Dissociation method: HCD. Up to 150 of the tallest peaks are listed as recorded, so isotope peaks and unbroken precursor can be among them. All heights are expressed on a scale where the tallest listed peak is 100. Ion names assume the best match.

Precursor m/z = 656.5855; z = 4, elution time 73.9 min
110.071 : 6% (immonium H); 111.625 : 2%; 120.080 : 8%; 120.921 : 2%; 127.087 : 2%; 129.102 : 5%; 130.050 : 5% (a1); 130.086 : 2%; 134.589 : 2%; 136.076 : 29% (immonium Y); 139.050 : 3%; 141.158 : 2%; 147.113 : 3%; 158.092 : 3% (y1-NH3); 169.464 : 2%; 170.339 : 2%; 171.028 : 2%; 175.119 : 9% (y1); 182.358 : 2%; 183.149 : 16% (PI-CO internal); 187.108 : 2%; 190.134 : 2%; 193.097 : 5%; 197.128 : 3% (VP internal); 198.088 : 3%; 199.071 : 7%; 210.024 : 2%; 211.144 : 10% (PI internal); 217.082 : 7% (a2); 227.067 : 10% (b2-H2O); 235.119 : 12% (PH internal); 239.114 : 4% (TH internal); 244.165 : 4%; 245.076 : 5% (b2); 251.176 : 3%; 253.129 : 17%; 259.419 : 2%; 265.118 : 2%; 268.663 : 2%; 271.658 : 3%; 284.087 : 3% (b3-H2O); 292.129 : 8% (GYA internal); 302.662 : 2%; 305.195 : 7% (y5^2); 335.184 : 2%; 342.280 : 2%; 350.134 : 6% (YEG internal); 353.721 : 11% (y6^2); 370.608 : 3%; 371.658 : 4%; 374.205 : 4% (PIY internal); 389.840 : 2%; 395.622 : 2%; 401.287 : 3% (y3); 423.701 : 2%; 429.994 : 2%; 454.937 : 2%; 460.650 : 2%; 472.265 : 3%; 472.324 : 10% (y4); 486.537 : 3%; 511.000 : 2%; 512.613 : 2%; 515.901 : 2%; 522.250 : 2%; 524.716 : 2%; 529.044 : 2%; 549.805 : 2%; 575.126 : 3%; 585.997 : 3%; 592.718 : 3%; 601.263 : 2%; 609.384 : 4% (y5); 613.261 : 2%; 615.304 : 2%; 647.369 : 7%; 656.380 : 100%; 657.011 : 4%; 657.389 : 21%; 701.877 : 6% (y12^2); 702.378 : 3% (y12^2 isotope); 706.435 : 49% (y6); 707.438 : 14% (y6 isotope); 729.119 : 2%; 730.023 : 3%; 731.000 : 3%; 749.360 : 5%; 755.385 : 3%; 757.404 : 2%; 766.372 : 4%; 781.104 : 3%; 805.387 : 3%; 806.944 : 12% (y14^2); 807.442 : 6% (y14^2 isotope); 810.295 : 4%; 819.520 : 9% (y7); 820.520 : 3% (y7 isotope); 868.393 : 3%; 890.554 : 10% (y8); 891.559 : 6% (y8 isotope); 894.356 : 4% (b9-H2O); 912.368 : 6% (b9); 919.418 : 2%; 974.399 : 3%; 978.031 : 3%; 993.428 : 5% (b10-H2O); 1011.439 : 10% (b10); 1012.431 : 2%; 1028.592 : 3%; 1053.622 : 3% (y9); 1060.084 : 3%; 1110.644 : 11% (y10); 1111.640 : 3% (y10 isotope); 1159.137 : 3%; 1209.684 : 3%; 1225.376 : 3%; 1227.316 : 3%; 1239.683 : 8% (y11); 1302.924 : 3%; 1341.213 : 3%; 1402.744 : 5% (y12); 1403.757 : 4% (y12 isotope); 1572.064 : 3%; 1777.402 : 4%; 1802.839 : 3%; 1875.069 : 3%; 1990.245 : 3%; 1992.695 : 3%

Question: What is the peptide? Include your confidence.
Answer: (+42.01)-DSGDGVTHTVPIYEGYALPHAILR
Match probability: 99%
Runners-up: none close